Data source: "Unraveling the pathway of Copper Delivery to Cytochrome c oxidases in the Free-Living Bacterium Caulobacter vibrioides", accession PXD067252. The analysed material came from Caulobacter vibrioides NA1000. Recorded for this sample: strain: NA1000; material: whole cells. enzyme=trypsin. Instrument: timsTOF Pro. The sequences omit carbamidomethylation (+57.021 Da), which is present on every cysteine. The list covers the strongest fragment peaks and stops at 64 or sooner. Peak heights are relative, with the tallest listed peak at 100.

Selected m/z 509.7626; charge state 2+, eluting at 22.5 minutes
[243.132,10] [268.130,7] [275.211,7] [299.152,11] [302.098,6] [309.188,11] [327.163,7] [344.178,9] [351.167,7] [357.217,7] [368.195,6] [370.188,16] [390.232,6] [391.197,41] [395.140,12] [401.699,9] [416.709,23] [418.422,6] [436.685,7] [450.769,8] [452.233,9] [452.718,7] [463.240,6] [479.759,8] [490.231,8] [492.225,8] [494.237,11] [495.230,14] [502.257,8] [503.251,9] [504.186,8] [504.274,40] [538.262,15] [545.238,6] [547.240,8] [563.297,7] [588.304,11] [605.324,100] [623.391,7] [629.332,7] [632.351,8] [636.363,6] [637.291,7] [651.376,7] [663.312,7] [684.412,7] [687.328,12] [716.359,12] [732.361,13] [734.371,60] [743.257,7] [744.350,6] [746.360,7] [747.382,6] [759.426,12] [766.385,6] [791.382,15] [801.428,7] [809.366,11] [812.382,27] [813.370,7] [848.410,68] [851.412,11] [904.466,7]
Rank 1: GLNETLESR - confident, 99%
Mods: none; Elemental formula: C41H71N13O17; Cleavages seen: 5 of 8; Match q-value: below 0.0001; Species: Caulobacter vibrioides; Order not shown by the fragments: G1-L2, E7-R9
Annotated peaks:
  243.132 int LE
  268.130 b(3)-NH3
  344.178 int ETL
  391.197 y(3)
  504.274 y(4)
  588.304 y(5)-NH3
  605.324 y(5)
  716.359 y(6)-H2O
  734.371 y(6)
  848.410 y(7)